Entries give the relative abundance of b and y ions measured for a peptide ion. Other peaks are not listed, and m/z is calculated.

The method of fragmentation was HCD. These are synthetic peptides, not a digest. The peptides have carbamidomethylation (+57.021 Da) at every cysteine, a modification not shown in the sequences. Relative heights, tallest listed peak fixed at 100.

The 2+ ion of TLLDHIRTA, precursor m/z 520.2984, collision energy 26
(191.103 2) [y2]
(215.139 61) [b2]
(299.177 13) [y5(2+)]
(328.223 7) [b3]
(347.200 17) [b6(2+)]
(347.204 17) [y3]
(356.690 14) [y6(2+)]
(413.233 87) [y7(2+)]
(425.251 13) [b7(2+)]
(443.250 6) [b4]
(460.288 19) [y4]
(469.775 27) [y8(2+)]
(475.775 7) [b8(2+)]
(580.309 10) [b5]
(597.347 39) [y5]
(693.393 8) [b6]
(712.374 69) [y6]
(825.458 100) [y7]
(849.494 1) [b7]
(938.542 2) [y8]

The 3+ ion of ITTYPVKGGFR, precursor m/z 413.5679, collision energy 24
(175.119 2) [y1]
(215.139 12) [b2]
(282.666 2) [y5(2+)]
(379.209 1) [y3]
(380.727 35) [y7(2+)]
(402.237 2) [b7(2+)]
(436.230 5) [y4]
(462.259 15) [y8(2+)]
(479.250 1) [b4]
(512.782 50) [y9(2+)]
(532.792 1) [b10(2+)]
(563.306 100) [y10(2+)]
(576.303 1) [b5]
(663.394 2) [y6]
(760.446 14) [y7]
(923.510 1) [y8]

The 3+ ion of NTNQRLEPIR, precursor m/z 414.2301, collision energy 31
(175.119 43) [y1]
(193.132 11) [y3(2+)]
(216.098 10) [b2]
(288.203 12) [y2]
(385.256 100) [y3]
(392.245 11) [y6(2+)]
(456.275 50) [y7(2+)]
(513.296 97) [y8(2+)]
(514.298 20) [y4]
(563.820 56) [y9(2+)]
(627.382 17) [y5]